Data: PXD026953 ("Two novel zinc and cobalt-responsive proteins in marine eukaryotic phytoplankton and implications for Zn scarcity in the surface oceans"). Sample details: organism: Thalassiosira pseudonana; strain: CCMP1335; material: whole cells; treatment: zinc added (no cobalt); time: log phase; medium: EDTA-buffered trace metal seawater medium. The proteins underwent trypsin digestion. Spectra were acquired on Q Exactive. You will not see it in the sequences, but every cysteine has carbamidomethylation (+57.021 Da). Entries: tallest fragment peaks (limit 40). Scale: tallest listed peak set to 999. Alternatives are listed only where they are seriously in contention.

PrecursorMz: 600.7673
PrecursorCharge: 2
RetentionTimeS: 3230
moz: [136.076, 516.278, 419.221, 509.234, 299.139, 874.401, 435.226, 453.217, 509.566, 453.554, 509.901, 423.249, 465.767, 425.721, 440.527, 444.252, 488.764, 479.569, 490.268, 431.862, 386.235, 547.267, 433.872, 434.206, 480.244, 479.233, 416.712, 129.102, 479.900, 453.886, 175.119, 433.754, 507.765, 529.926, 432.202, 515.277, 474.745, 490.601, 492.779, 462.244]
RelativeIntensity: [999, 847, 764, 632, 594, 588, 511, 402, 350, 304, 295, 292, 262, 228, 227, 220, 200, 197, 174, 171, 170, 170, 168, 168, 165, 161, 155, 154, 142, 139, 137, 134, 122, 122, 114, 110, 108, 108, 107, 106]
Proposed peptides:
  YYGGNENIDR - low, 60%
  none of these - low, 40%
Fragment annotation: Y immonium 136.076 | y1 175.119 | a2 299.139 | y8 874.401